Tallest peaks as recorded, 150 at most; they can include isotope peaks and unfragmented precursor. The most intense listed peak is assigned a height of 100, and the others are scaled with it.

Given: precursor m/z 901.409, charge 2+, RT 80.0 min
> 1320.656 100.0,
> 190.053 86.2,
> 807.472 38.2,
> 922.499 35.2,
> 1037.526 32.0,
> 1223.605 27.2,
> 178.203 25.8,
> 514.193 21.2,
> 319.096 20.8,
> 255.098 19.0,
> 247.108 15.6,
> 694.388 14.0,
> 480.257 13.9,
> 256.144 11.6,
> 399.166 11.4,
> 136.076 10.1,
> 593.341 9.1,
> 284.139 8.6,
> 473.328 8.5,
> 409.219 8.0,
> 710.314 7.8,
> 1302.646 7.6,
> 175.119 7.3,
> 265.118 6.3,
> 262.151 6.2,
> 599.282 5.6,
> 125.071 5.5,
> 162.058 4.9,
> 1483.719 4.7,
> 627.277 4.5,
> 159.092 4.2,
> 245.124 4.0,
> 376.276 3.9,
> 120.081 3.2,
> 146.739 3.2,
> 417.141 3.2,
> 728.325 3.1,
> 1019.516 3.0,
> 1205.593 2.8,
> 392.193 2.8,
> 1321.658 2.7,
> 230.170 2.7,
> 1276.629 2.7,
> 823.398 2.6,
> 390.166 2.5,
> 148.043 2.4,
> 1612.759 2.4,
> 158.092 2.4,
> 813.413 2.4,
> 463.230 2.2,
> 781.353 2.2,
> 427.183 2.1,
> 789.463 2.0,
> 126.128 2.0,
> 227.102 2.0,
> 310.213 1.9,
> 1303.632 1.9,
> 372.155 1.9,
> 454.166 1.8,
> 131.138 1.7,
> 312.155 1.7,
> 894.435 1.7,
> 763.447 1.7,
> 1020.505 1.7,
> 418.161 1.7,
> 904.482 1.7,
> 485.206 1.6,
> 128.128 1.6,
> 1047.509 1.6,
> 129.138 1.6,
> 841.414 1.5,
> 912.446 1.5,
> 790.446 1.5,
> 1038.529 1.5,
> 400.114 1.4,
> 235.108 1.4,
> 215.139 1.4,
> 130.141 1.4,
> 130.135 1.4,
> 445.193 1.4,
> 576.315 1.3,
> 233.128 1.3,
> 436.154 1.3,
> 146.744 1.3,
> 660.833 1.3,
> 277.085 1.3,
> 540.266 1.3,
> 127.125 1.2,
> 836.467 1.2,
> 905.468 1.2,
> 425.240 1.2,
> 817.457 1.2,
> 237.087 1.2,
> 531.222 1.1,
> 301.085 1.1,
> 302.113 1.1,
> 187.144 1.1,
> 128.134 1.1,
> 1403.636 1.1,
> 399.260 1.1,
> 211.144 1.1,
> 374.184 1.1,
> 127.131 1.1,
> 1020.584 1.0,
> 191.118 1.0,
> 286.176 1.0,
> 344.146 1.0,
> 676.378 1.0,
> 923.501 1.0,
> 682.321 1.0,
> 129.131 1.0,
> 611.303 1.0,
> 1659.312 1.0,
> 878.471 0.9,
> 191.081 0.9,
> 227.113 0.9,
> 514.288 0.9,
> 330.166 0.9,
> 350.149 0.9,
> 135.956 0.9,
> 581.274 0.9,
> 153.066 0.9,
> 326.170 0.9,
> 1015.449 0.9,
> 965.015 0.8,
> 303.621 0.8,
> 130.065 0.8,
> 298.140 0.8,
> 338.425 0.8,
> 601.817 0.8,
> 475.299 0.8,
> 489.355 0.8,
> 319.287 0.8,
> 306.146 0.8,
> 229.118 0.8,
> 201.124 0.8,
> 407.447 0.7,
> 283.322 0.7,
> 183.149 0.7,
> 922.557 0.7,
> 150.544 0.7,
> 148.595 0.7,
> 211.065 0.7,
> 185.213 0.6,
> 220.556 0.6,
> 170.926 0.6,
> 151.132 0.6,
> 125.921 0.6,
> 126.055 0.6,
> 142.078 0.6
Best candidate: [Acetyl]-M[Oxidation]EYPWDDLTLAFSR
Confidence in the match: high
Modifications: acetylation on the N-terminus and oxidation on M1
Theoretical neutral mass: 1800.8029 Da
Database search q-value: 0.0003
Protein: Trimeric intracellular cation channel type B (Tmem38b, Q9DAV9)
Taxon: Mus musculus
Order taken from the database: none
Peak identities: {"175.119": "y1 +R", "262.151": "y2 +S", "409.219": "y3 +F", "480.257": "y4 +A", "593.341": "y5 +L", "694.388": "y6 +T", "807.472": "y7 +L", "922.499": "y8 +D", "1037.526": "y9 +D", "1223.605": "y10 +W", "1320.656": "y11 +P", "660.833": "y11^2+", "1483.719": "y12 +Y", "1612.759": "y13 +E", "190.053": "b1 +[Acetyl]-M[Oxidation]", "319.096": "b2 +E", "158.092": "y1-NH3", "245.124": "y2-NH3", "392.193": "y3-NH3", "463.230": "y4-NH3", "576.315": "y5-NH3", "676.378": "y6-H2O", "789.463": "y7-H2O", "790.446": "y7-NH3", "904.482": "y8-H2O", "905.468": "y8-NH3", "1019.516": "y9-H2O", "1020.505": "y9-NH3", "1205.593": "y10-H2O", "1302.646": "y11-H2O", "1303.632": "y11-NH3", "255.098": "b2-CH4SO", "301.085": "b2-H2O", "418.161": "b3-CH4SO", "162.058": "a1", "454.166": "a3", "187.144": "int(LT-CO)", "201.124": "int(DL-CO)", "215.139": "int(LT)", "229.118": "int(DL)", "235.108": "int(FS)", "256.144": "int(PW-CO)", "284.139": "int(PW)", "286.176": "int(TLA)", "302.113": "int(WD)", "306.146": "int(AFS)", "312.155": "int(DLT-H2O)", "330.166": "int(DLT)", "344.146": "int(DDL)", "372.155": "int(EYP-H2O)", "390.166": "int(EYP)", "399.166": "int(PWD)", "399.260": "int(LTLA)", "417.141": "int(WDD)", "445.193": "int(DDLT)", "514.193": "int(PWDD)", "627.277": "int(PWDDL)", "728.325": "int(PWDDLT)", "120.081": "immonium F", "136.076": "immonium Y", "159.092": "immonium W", "126.128": "reporter ion", "127.125": "reporter ion", "127.131": "reporter ion", "128.128": "reporter ion", "128.134": "reporter ion", "129.131": "reporter ion", "129.138": "reporter ion", "130.135": "reporter ion", "130.141": "reporter ion", "131.138": "reporter ion", "923.501": "y8 iso1", "1038.529": "y9 iso1", "1321.658": "y11 iso1"}

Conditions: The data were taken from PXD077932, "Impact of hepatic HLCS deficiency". Species: Mus musculus. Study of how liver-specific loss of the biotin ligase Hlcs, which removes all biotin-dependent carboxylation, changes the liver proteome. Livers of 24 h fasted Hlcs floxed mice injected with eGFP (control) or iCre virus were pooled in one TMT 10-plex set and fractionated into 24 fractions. Sample conditions: run type: fraction series; material: liver; genotype: Hlcs floxed; time: 24 h fasted; tmt mix: eGFP-injected control and iCre-injected Hlcs liver knockout; fraction: 16. Protease used: trypsin. Instrument: Orbitrap Fusion Lumos (fragmentation by HCD).